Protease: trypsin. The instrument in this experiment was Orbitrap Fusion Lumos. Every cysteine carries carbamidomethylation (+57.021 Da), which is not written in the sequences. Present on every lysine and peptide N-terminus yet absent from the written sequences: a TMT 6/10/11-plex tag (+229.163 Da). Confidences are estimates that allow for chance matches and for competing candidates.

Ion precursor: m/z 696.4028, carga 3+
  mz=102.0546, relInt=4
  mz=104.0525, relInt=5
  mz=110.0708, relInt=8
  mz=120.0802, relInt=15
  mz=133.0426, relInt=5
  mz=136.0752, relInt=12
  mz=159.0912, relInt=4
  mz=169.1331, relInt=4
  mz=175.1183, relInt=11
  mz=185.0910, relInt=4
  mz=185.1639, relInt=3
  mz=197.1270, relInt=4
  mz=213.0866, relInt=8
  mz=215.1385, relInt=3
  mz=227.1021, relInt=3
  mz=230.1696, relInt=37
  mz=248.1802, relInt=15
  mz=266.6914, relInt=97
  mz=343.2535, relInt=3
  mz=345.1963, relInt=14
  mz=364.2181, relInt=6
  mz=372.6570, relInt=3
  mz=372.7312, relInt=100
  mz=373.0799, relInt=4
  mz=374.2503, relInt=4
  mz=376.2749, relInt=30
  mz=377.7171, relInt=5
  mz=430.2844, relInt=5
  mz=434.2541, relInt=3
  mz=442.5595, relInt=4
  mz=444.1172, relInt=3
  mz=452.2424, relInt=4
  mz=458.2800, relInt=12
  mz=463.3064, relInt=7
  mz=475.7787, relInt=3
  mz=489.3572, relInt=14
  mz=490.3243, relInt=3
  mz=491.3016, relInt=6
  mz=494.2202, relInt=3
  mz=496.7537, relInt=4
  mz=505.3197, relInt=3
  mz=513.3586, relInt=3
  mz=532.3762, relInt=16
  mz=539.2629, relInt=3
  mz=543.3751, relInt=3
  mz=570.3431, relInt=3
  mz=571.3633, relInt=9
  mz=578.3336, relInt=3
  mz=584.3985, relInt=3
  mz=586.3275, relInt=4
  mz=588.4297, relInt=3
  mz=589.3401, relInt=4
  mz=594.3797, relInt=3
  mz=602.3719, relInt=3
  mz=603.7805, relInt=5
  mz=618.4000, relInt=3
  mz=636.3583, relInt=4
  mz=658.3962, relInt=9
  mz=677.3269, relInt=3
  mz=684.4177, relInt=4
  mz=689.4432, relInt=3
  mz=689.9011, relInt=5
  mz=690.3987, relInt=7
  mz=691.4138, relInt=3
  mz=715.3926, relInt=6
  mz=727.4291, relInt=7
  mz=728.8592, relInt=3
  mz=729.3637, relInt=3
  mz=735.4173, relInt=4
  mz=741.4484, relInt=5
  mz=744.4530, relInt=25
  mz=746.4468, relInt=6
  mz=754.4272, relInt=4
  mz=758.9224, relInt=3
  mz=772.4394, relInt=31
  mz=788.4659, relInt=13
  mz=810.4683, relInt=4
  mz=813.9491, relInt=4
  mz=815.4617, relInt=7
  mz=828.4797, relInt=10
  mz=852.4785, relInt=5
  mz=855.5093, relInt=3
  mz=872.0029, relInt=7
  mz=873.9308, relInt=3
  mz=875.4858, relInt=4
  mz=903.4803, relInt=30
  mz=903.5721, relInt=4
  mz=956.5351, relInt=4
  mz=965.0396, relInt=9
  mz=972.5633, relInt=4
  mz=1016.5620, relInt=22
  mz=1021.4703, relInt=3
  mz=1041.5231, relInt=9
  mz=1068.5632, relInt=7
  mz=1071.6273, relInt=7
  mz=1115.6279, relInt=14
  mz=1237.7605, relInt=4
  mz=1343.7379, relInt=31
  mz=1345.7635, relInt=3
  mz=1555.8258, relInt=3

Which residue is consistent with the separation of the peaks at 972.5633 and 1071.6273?
The residue matching the gap of 99.0640 is valine (V), residue mass 99.0684.

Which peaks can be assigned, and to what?
y1 +R: 175.12
y2 +K: 532.38
y2++: 266.69
y4 +PD: 744.45
y4++: 372.73
y6 +ID: 972.56
y7 +V: 1071.63
y11++: 758.92
y12++ +L: 815.46
y13++ +L: 872.00
b1 +D: 345.20
b2 +L: 458.28
b3 +L: 571.36
b4 +S: 658.40
b5 +N: 772.44
b6 +M: 903.48
b7 +L: 1016.56
b8 +V: 1115.63
b10 +ID: 1343.74
b12 +PD: 1555.83
y4-NH3: 727.43
y4-NH3++: 364.22
b5-H2O: 754.43
a2: 430.28
a6: 875.49
p-H2O+++: 690.40
int(DP-CO): 185.09
int(DP): 213.09
int(PDK): 570.34
imm(M): 104.05
cleaved tag: 230.17

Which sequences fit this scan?
DLLSNMLVIDPDKR
Probability: 0.99